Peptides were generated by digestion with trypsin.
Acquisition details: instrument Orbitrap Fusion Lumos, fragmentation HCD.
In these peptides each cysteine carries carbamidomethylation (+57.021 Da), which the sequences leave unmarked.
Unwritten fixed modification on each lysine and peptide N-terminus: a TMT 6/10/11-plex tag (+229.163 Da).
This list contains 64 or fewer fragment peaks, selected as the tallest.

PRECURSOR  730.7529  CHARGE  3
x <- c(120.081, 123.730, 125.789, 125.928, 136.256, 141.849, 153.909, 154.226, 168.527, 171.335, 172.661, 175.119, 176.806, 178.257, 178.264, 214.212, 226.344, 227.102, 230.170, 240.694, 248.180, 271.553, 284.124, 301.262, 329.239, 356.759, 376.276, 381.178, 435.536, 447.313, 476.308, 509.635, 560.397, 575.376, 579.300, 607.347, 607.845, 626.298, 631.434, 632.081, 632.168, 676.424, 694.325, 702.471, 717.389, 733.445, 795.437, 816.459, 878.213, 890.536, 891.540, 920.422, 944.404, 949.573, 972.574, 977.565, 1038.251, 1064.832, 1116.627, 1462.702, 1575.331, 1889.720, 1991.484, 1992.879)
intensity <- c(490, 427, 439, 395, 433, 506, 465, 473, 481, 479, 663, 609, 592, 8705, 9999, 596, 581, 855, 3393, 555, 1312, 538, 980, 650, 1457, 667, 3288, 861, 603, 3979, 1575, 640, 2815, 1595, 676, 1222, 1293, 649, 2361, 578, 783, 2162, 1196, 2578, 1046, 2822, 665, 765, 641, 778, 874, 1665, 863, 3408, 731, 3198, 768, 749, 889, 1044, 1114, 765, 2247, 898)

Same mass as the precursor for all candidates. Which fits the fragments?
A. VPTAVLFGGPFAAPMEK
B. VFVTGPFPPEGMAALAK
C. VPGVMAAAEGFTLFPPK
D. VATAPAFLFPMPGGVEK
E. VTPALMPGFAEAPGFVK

Choose B, VFVTGPFPPEGMAALAK. Matched fragment ions of the b and y series: 2 for A, 14 for B, 2 for C, 2 for D and 2 for E.

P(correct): 99%
Labelled peaks:
| m/z | ion |
|---|---|
| 120.081 | immonium F |
| 230.170 | whole tag |
| 284.124 | int(PEG) |
| 329.239 | b1 |
| 376.276 | y1 |
| 381.178 | int(PPEG) |
| 447.313 | y2 |
| 476.308 | b2 |
| 560.397 | y3 |
| 575.376 | b3 |
| 607.347 | y10++ |
| 607.845 | y10++ isotope |
| 631.434 | y4 |
| 676.424 | b4 |
| 702.471 | y5 |
| 733.445 | b5 |
| 890.536 | y7 |
| 891.540 | y7 isotope |
| 949.573 | a7 |
| 977.565 | b7 |
| 1116.627 | y9 |